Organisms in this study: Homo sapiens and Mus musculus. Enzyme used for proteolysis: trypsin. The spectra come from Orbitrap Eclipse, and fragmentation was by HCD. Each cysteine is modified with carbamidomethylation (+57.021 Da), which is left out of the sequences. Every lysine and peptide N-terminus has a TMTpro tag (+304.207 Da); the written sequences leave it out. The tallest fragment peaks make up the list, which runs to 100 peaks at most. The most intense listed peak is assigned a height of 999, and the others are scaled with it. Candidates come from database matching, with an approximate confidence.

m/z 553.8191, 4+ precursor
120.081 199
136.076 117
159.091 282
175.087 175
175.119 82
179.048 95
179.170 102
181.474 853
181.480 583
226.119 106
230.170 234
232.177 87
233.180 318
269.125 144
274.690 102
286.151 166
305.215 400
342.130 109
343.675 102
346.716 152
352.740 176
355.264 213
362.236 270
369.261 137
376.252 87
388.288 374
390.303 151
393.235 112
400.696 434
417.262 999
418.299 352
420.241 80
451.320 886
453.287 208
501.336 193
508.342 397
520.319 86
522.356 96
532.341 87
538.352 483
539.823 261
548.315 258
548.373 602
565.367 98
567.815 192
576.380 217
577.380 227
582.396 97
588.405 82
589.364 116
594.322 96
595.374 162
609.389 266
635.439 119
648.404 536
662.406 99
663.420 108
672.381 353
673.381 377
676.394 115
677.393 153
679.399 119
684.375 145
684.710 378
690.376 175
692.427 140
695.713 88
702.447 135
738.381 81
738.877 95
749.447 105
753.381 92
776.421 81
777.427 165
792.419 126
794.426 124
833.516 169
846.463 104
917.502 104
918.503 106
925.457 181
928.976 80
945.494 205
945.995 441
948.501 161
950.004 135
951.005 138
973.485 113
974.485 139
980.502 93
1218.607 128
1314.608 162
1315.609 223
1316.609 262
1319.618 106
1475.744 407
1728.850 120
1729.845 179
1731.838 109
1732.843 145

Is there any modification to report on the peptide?
Nope.

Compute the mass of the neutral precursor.
Subtract 1.00728 from the m/z and multiply the result by 4: 2211.247 Da.

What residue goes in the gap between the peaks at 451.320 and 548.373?
The residue mass of proline (P) is 97.053, which matches the gap of 97.053.

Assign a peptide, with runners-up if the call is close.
{"KPEDWDERPK": "99%"}

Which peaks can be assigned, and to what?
[(417.262, "y4++"), (451.320, "y1"), (548.373, "y2"), (1475.744, "y9"), (305.215, "cleaved tag"), (159.091, "imm. W"), (539.823, "b4++"), (567.815, "y6++"), (352.740, "y3++"), (690.376, "b6++"), (833.516, "y4"), (369.261, "b1++"), (342.130, "internal PED"), (274.690, "y2++"), (738.877, "y9++ M+1"), (738.381, "y9++")]

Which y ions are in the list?
y1, y2, y3, y4, y6 and y9.

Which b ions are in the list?
b1, b4 and b6.

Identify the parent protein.
Calnexin (CANX, P27824, Homo sapiens), residues 283 to 292 (not unique: other genes encoding it, 1).